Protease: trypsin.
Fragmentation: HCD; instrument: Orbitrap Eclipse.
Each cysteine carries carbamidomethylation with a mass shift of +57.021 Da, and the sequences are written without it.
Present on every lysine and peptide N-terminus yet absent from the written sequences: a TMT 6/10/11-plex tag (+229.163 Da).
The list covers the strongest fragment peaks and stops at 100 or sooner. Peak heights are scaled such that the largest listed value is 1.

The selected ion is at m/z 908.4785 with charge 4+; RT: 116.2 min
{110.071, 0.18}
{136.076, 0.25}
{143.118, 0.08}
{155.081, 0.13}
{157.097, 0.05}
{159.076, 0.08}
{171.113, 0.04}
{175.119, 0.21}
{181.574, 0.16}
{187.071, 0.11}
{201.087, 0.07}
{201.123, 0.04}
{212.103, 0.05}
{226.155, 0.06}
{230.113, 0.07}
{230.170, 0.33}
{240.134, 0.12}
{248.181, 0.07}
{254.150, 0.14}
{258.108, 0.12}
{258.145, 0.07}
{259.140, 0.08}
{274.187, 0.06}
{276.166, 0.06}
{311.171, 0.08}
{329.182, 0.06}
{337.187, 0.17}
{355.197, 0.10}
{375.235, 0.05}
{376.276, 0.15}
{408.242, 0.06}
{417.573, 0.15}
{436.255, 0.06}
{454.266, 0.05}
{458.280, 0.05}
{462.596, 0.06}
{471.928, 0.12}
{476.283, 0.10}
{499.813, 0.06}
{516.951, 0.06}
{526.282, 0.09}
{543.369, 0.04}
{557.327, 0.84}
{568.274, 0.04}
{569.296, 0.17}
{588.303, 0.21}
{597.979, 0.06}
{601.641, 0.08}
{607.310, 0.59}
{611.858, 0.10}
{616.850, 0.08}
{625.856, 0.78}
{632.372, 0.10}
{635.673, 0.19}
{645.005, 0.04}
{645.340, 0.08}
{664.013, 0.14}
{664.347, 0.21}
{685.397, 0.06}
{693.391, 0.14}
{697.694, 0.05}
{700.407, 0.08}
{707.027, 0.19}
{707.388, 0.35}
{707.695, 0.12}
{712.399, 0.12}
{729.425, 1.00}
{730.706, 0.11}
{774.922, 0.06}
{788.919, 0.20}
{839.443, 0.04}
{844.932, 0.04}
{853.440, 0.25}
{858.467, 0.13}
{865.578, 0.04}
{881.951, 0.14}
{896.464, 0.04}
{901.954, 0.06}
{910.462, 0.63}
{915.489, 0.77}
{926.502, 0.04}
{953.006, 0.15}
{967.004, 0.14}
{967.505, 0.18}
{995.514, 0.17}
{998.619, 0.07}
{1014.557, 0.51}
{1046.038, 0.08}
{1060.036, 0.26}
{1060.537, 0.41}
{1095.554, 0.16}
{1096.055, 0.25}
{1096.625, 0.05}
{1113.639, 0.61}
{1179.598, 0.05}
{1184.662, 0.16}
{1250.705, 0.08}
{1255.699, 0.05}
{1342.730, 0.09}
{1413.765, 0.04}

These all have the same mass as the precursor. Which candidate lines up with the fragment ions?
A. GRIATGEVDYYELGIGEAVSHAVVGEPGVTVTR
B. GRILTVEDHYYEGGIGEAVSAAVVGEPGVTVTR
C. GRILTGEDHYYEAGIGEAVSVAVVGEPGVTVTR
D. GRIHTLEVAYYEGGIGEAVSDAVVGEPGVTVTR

B, sequence GRILTVEDHYYEGGIGEAVSAAVVGEPGVTVTR.

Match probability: 98%
What each peak is: y1+ (175.12), y2+ (276.17), y3+ (375.24), y4+ (476.28), y6+ (632.37), y7+ (729.43), y8+ (858.47), y9+ (915.49), y10+ (1014.56), y12+ (1184.66), y13+ (1255.70), y14+ (1342.73), b7+ (998.62), b7++ (499.81), b8+ (1113.64), b8++ (557.33), b9+ (1250.71), b9++ (625.86), b9+++ (417.57), b10+ (1413.77), b10++ (707.39), b10+++ (471.93), b11++ (788.92), b11+++ (526.28), b12++ (853.44), b12+++ (569.30), b13++ (881.95), b13+++ (588.30), b14++ (910.46), b14+++ (607.31), b15++ (967.00), b15+++ (645.01), b16++ (995.51), b16+++ (664.01), b17++ (1060.04), b17+++ (707.03), b18++ (1095.55), b18+++ (730.71), y2-NH3+ (259.14), y7-NH3+ (712.40), y20-NH3++ (926.50), b8-NH3+ (1096.63), b9-H2O++ (616.85), b12-NH3++ (844.93), b14-NH3++ (901.95), b20-H2O++ (1179.60), internal GI-CO (143.12), internal PG (155.08), internal VG (157.10), internal SA (159.08), internal GI (171.11), internal EG (187.07), internal EA (201.09), internal TV (201.12), internal SAA-H2O (212.10), internal SAA (230.11), internal AVS-H2O (240.13), internal PGV (254.15), internal GEA (258.11), internal AVS (258.15), internal AVSA (329.18), internal PGVT (355.20), internal PGVTV (454.27), immonium H (110.07), immonium Y (136.08), intact tag (230.17), b15+++ isotope (645.34), b16+++ isotope (664.35), b15++ isotope (967.51), b17++ isotope (1060.54), b18++ isotope (1096.06)